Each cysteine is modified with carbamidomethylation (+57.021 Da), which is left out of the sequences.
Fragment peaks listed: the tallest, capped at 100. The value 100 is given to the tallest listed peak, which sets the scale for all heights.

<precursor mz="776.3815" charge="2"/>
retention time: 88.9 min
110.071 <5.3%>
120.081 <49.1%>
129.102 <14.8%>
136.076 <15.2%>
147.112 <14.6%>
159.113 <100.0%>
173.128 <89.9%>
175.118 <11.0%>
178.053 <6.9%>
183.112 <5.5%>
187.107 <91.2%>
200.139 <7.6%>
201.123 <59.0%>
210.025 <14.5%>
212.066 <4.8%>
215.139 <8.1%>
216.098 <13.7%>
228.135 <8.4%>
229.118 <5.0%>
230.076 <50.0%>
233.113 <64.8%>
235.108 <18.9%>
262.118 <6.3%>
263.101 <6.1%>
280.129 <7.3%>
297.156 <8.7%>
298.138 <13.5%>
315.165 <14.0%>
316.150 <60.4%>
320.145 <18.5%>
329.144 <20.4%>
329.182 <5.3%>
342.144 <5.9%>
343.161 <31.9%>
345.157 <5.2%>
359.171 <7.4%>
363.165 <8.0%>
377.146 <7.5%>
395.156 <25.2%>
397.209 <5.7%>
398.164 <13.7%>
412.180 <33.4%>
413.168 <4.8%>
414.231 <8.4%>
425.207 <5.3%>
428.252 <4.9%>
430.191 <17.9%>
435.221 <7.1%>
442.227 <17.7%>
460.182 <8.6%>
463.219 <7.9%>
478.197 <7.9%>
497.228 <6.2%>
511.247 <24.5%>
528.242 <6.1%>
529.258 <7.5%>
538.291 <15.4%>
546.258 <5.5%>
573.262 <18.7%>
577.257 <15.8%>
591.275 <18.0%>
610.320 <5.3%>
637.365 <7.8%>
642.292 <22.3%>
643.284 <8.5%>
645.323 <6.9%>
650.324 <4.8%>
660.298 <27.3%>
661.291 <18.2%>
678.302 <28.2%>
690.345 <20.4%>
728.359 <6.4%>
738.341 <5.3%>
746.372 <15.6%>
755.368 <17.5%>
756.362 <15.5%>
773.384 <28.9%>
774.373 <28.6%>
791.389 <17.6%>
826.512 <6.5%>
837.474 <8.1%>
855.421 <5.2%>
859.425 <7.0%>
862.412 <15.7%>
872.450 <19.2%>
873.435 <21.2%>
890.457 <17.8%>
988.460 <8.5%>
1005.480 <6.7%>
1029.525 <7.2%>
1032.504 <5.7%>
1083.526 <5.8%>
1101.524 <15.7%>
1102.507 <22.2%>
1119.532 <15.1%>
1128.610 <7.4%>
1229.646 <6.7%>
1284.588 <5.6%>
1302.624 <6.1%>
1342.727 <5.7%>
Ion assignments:
m/z 159.11: int SV-CO
m/z 187.11: int SV
m/z 173.13: a2
m/z 233.11: y2
m/z 316.15: b3
m/z 201.12: b2
m/z 230.08: int DN
m/z 120.08: F immonium
m/z 343.16: int DNI
m/z 773.38: b7-H2O
m/z 774.37: b7-NH3
m/z 678.30: b6
m/z 660.30: b6-H2O
m/z 1102.51: b10-NH3
m/z 873.44: b8-NH3
m/z 329.14: int VDN
m/z 872.45: b8-H2O
m/z 235.11: int DF-CO
m/z 320.15: y3
m/z 661.29: b6-NH3
m/z 430.19: int DNIS
m/z 890.46: b8
m/z 442.23: int LVDN
m/z 791.39: b7
m/z 577.26: b5
m/z 1101.52: b10-H2O
m/z 1119.53: b10
m/z 315.17: int NIS
m/z 216.10: int NT
m/z 298.14: b3-H2O
m/z 297.16: int NIS-H2O
m/z 988.46: b9-NH3
m/z 414.23: int NISV
m/z 228.14: int NI
m/z 215.14: int TL
m/z 363.17: int FNT
m/z 463.22: b4
m/z 200.14: int NI-CO
m/z 377.15: int DFN
m/z 529.26: y5-H2O
m/z 435.22: a4
m/z 1005.48: b9
m/z 262.12: int FN
m/z 1302.62: b12-NH3
m/z 263.10: int DF
m/z 183.11: b2-H2O
m/z 329.18: int NTL
m/z 345.16: int FNT-H2O
m/z 229.12: int LD
m/z 428.25: int NTLV
Peptide: SLDFNTLVDNISVD
Estimated probability: 0.99
Mods: none; Elemental formula: C67H106N16O26; Calculated mass: 1550.7464 Da; Precursor error: +1.3 ppm; Matched intensity: 68%; Cleavages seen: 11 of 13; Organism: Homo sapiens; Cleavage: one end was not made by the enzyme

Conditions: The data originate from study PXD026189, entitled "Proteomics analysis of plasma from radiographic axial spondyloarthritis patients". The analysed material came from Homo sapiens. The digestion used trypsin. Spectra were acquired on Q Exactive HF.